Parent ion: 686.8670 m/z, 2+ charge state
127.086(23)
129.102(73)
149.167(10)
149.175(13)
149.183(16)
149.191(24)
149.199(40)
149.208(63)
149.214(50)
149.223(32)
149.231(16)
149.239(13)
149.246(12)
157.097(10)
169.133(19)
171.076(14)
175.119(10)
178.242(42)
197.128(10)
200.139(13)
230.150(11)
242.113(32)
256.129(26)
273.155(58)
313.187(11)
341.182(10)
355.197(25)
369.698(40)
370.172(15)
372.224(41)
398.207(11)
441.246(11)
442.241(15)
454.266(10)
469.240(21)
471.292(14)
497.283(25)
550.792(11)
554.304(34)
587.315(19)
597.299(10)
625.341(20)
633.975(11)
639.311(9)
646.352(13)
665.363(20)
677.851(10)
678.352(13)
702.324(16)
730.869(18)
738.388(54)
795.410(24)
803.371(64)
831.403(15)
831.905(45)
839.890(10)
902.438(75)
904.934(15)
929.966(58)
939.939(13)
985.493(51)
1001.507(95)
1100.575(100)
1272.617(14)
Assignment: TK(+43.01)VVVTMEHSAK [60%]; else (+43.01)-TKVVVTMEHSAK [25%]
The doubt is over which residue is modified.
From protein: Succinyl-CoA:3-ketoacid coenzyme A transferase 1, mitochondrial (OXCT1, P55809)
Protein positions: 435-446
Species: Homo sapiens
Annotation for the leading candidate: {"129.102": "y1-H2O+", "200.139": "y2-H2O+", "256.129": "b2-NH3+", "273.155": "b2+", "355.197": "b3-NH3+", "372.224": "b3+", "442.241": "y4+", "454.266": "b4-NH3+", "471.292": "b4+", "550.792": "y10++", "678.352": "prec-NH3++", "702.324": "y6+", "803.371": "y7+", "902.438": "y8+", "1001.507": "y9+", "1100.575": "y10+"}

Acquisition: Source species: Homo sapiens. Recorded for this sample: material: post mortem brain cortex. The protease here was trypsin. MS/MS on Orbitrap Fusion Lumos, fragmentation by HCD.